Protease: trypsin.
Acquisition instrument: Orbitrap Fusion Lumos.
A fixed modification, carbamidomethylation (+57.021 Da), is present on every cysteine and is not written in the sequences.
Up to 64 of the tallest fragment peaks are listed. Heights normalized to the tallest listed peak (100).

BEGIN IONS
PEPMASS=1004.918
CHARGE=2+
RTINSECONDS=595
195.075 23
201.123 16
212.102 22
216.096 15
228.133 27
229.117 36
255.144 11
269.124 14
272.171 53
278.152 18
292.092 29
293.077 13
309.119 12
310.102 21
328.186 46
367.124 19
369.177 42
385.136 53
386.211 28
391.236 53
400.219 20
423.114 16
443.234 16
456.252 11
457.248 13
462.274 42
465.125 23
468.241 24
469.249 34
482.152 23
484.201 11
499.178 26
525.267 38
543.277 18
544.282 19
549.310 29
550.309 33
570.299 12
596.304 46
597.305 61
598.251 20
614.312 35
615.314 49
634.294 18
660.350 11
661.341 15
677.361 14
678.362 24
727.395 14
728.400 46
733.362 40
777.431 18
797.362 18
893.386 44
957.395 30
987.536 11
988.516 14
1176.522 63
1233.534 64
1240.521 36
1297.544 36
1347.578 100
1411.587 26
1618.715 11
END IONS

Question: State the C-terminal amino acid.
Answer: Arginine (R).

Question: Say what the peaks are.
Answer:
mz,ion
1176.522,y(9)-CH4SO
272.171,y(2)
385.136,internal-PDGD
893.386,y(7)-CH4SO
733.362,y(6)-CH4SO
1297.544,y(10)
1240.521,y(9)
469.249,y(4)-CH4SO
957.395,y(7)
386.211,y(3)
1411.587,y(11)
499.178,b(5)
482.152,b(5)-NH3
195.075,b(2)-NH3
212.102,b(2)
310.102,b(3)-NH3
598.251,b(6)
367.124,b(4)-NH3
634.294,y(5)
797.362,y(6)
269.124,internal-NGP
570.299,y(5)-CH4SO
309.119,b(3)-H2O
255.144,y(2)-NH3
1618.715,y(14)-CH4SO
484.201,internal-PDGDV

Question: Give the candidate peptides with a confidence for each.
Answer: NPDGDVNGPWCYTM[Oxidation]NPR
Assignment confidence: confident, 99%
Other candidates: none close